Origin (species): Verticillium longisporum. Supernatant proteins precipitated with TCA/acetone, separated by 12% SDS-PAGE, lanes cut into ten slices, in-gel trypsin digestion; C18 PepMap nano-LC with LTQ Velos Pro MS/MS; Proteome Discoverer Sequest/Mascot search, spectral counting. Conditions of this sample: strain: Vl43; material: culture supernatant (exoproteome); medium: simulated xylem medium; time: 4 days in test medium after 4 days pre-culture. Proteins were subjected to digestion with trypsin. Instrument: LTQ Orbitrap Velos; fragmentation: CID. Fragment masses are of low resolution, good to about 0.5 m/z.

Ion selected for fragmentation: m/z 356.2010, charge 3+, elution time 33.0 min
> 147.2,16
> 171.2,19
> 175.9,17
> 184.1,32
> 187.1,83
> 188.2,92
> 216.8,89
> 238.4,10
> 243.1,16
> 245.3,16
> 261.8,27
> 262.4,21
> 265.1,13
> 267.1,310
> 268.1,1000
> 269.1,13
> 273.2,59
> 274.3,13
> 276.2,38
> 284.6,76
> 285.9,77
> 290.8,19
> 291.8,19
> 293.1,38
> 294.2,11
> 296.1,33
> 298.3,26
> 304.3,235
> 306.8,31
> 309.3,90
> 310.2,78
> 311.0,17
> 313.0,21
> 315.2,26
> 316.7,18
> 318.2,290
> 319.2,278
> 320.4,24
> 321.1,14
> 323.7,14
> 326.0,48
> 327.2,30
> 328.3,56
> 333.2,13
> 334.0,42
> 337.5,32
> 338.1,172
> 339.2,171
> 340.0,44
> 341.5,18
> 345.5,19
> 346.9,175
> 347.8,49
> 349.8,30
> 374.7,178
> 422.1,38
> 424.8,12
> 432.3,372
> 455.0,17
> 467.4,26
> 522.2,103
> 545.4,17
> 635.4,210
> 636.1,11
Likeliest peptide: GHLDVLIGDK, near certain
PTMs: none; Chemical formula: C47H79N13O15; Precursor mass error: -0.6 ppm; Intensity explained: 27%; Residues the ladder does not order: G1-V5, G8-K10
Peak identities: 216.8 (y4^2), 261.8 (b5^2), 273.2 (y5^2), 309.3 (b6-18^2), 318.2 (b6^2), 374.7 (b7^2), 432.3 (y4), 522.2 (b5), 635.4 (b6)